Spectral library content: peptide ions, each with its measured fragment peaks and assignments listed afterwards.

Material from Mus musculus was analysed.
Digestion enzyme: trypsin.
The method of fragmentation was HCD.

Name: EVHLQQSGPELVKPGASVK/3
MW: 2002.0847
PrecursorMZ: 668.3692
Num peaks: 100
101.071 11 imm(Q)
102.055 5 a1
110.071 37 imm(H)
120.081 6
129.102 74 y1-H2O
130.086 24 y1-NH3
136.076 6
141.066 3 int. AS-H2O
147.113 38 y1
155.082 4 int. GP
159.076 4 int. AS
175.119 11
183.113 4
199.108 7 int. PE-CO
201.123 12 a2
223.155 6 int. HL-CO
226.119 8 int. PGA
227.103 16 int. PE
228.171 7 y2-H2O
237.135 3 int. VH
242.150 5 int. LQ
246.181 5 y2
251.150 10 int. HL
257.125 3 int. QQ
279.666 3 y6^2+
284.124 8 int. GPE
295.140 4
313.151 8 int. PGAS
320.173 3
323.172 3
333.214 6 y3
340.187 5 int. PEL
343.714 9 y7^2+
348.167 20 b3-H2O
359.028 7
366.177 48 b3
371.156 3 int. SGPE
384.225 3
394.209 7
412.219 8 int. PGASV
430.230 3
431.214 4 b8-H2O^2+
433.256 3
441.246 7
449.790 6 y9^2+
451.267 3 a4
461.248 5 b4-H2O
461.276 5 y5
479.261 12 b4
498.304 3
522.303 3
539.270 3
540.315 16 y6-H2O
553.268 7 b10^2+
558.325 100 y6
562.837 14 y11^2+
586.658 4
589.310 7 b5-H2O
591.348 11 y12^2+
592.332 35 y17^3+
607.320 14 b5
625.355 3 y18^3+
634.864 9 y13^2+
651.315 5
656.693 5
662.366 22 parent-H2O^3+
686.420 44 y7
689.887 4 y14-H2O^2+
690.383 10 y14-NH3^2+
698.893 8 y14^2+
717.368 5 b6-H2O
735.379 12 b6
745.406 4
753.918 13 y15-H2O^2+
754.412 18 y15-NH3^2+
762.923 10 y15^2+
785.489 37 y8
804.400 7 b7-H2O
819.465 20 y16^2+
822.410 10 b7
843.410 3
861.420 14 b8-H2O
877.417 7
879.431 22 b8
887.996 6 y17^2+
898.573 15 y9
990.502 5
1009.606 3 y10-H2O
1027.614 6 y10
1087.517 7 b10-H2O
1089.574 6
1105.528 25 b10
1124.669 9 y11
1181.687 7 y12
1190.616 3 a11
1200.607 4 b11-H2O
1218.610 14 b11
1268.722 9 y13
1299.671 7 b12-H2O
1317.680 14 b12
How sure: secure

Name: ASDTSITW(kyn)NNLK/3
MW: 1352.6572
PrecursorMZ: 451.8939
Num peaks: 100
101.071 4
113.071 14
119.082 16
120.045 8
129.103 18 y1-H2O
130.087 13 y1-NH3
131.082 45 a2
136.076 5
141.066 8 b2-H2O
144.066 9
146.060 36
147.113 26 y1
155.118 5
157.061 7
159.077 36 b2
161.092 5 int. TS-CO
163.087 7
171.077 19 int. TS-H2O
173.129 16 int. SI-CO
174.055 40
175.072 8 int. SD-CO
189.087 23 int. TS
191.082 13
199.072 17 int. DT-H2O
200.140 5
201.124 7 int. SI
203.067 21 int. SD
209.090 8
211.072 7
212.067 5
215.140 6 int. IT
217.082 18 int. DT
217.598 4
222.098 4
228.098 5
229.094 24 int. NN
237.124 4
242.114 5
254.150 4
256.093 15 b3-H2O
258.109 5
260.198 16 y2
268.093 19
270.088 6
274.104 10 b3
284.161 9 int. TSI-H2O
286.104 43 int. SDT-H2O
292.130 12 int. TW(kyn)
302.172 6 int. TSI
304.115 19 int. SDT
305.126 5 int. W(kyn)N
322.164 4
337.115 4
342.179 11 int. NNL
343.126 5
355.126 14
357.141 12 b4-H2O
357.214 8 y3-NH3
373.136 15
374.241 21 y3
375.152 15 b4
381.202 4 y6-H2O^2+
384.131 5
391.126 5
391.147 4 int. SDTS
399.152 7
400.147 5
402.142 5
408.152 5
409.136 11
416.179 5
417.162 4
419.169 7 int. W(kyn)NN
426.163 25
428.251 4
444.173 46 b5-H2O
454.230 4
462.184 18 b5
471.257 17 y4-NH3
486.221 4
488.284 75 y4
502.205 4
520.216 7 int. TW(kyn)NN
539.247 6
557.258 11 b6-H2O
585.301 4
616.272 4
633.301 9 y11-NH3^2+
643.321 8
661.332 33 y5-NH3
678.359 53 y5
686.348 5
744.370 4
761.396 14 y6-H2O
762.385 9 y6-NH3
779.406 100 y6
874.480 4 y7-H2O
892.491 12 y7
961.513 7 y8-H2O
979.523 14 y8
How sure: probable

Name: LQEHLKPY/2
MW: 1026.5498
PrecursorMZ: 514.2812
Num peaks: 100
101.071 2 imm(Q)
110.071 15 imm(H)
115.087 1
116.071 3
129.066 1
129.102 11
131.118 36
136.076 11 imm(Y)
175.119 4
178.134 1
181.134 1
182.081 3 y1
197.128 2
208.097 4
214.155 3 a2
221.103 3
223.155 5 int. HL-CO
225.123 12 b2-NH3
226.155 3 int. KP
230.114 1 int. QE-CO
233.128 2
239.114 3 int. EH-CO
240.098 2 int. QE-H2O
241.082 2
242.150 26 b2
242.186 8 int. LK
249.098 10 int. EH-H2O
251.150 19 int. HL
257.161 2
258.109 4 int. QE
267.109 22 int. EH
279.124 1
279.134 100 y2
329.190 7 y5^2+
334.188 1
354.167 2 b3-NH3
357.701 1
358.198 2
361.235 1
362.183 6 int. EHL-H2O
367.204 1
371.192 5 b3
377.157 2 int. QEH-H2O
378.141 7
379.245 10 int. HLK
380.193 26 int. EHL
384.706 4 y6-H2O^2+
389.218 2 y3-H2O
393.711 3 y6^2+
395.168 5 int. QEH
406.136 2
406.226 1
407.229 18 y3
408.189 1
423.162 4
423.745 4 b7^2+
426.225 2
432.751 2
439.730 1
440.222 2
445.218 2
448.735 11 y7-H2O^2+
449.227 16 y7-NH3^2+
457.740 4 y7^2+
463.228 4
473.215 5
480.257 8 a4
490.242 4 b4-H2O
490.278 5
491.224 7 b4-NH3
496.764 3
504.293 1
505.276 2 parent-H2O^2+
508.252 21 b4
508.288 10 int. EHLK
519.220 1
520.313 5 y4
536.246 3
586.300 2
593.341 13 a5
601.311 1
603.326 1 b5-H2O
605.342 2
618.336 4
619.318 5
621.336 19 b5
636.347 4
638.363 1
639.363 1
657.372 8 y5
714.395 1
716.375 1
749.431 11 b6
768.404 3 y6-H2O
786.415 12 y6
864.497 1
896.461 1 y7-H2O
897.448 3 y7-NH3
914.474 3 y7
925.445 1
How sure: secure

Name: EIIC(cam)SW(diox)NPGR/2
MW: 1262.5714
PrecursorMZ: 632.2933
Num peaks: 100
101.071 13
102.055 18 a1
104.053 6
110.071 21
112.087 8 imm(R-NH3)
117.102 13
120.081 40
128.071 4
129.066 17
129.102 75
130.065 7
130.086 19
131.118 13
133.043 31 imm(C(cam))
136.076 25
141.102 5
143.118 6
145.061 9
145.097 4
147.113 42
157.061 7
157.097 5
158.092 6 y1-NH3
171.076 14
171.113 9
173.056 6
173.129 30
175.119 32 y1
181.097 7
183.113 10
185.092 5
187.144 11
189.087 15
197.129 19
199.108 11
199.180 6
200.103 5
201.123 13
204.134 5
211.108 9
215.139 100 a2
217.082 32
217.137 5
225.123 12 b2-H2O
228.134 10
232.140 6 y2
240.135 7
242.186 9
243.134 62 b2
244.166 7
246.126 6
248.070 5
258.145 14
270.145 6
274.104 17
274.122 13
276.156 20
297.119 4
310.212 5
312.167 18 y3-NH3
315.130 8
316.169 5
327.177 5
329.194 52 y3
338.208 12 b3-H2O
343.125 7
356.217 5 b3
357.213 12
381.213 11
391.182 30
401.167 12
401.215 9
407.192 4
426.210 9 y4-NH3
443.237 37 y4
452.217 9
454.687 6 y7^2+
469.215 11
486.256 14
497.245 5
504.266 6
514.297 5
519.277 9
523.219 8
558.256 9
614.351 10
627.301 7
643.296 35
661.306 11 y5
712.315 4
730.327 11 y6-H2O
748.338 35 y6
806.373 6
840.472 7
885.412 5
890.358 16 y7-H2O
903.426 22
908.369 61 y7
1003.440 7 y8-H2O
1021.452 28 y8
How sure: probable

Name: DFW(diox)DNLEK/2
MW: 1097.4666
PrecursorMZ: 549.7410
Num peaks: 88
101.107 1 imm(K)
102.055 5 imm(E)
110.071 2
120.081 49 imm(F)
129.102 20 y1-H2O
130.065 2
130.086 15 y1-NH3
133.043 2
136.076 5
146.060 4
147.108 1
147.113 31 y1
155.118 1
157.061 1
163.087 2
165.102 3
172.076 2
173.129 1
174.055 17
175.087 13
175.119 4
189.087 1
190.086 4
191.082 4
197.128 1
200.140 2 int. NL-CO
202.050 5
217.082 1
217.097 6
218.081 2
220.075 1
228.134 2 int. NL
229.101 1
230.077 5 int. DN
235.108 100 a2
239.095 2
240.134 2
243.134 2 int. LE
245.093 5 b2-H2O
257.096 1
258.145 11 y2-H2O
262.119 1
263.103 9 b2
276.156 11 y2
276.171 2
280.129 1
286.140 1
294.181 9
301.162 2
316.093 1
317.077 2
326.134 1
334.104 4 int. W(diox)D
343.161 4 int. DNL
357.177 1 int. NLE
389.240 6 y3
403.125 1
413.110 1
420.152 2
430.137 1
431.120 2
448.147 8 int. W(diox)DN
453.213 1
459.179 2
481.173 2 b3
486.256 2 y4-NH3
492.228 2 y7^2+
503.283 10 y4
516.210 2
533.236 4
544.205 2
561.231 5 int. W(diox)DNL
593.335 2
593.835 3
600.299 1 y5-H2O
601.284 2 y5-NH3
618.310 22 y5
673.249 1
690.278 2
724.337 1
791.358 2
808.385 5
818.370 2 y6-H2O
819.354 10 y6-NH3
836.380 32 y6
836.449 1
983.447 2 y7
993.432 6
How sure: probable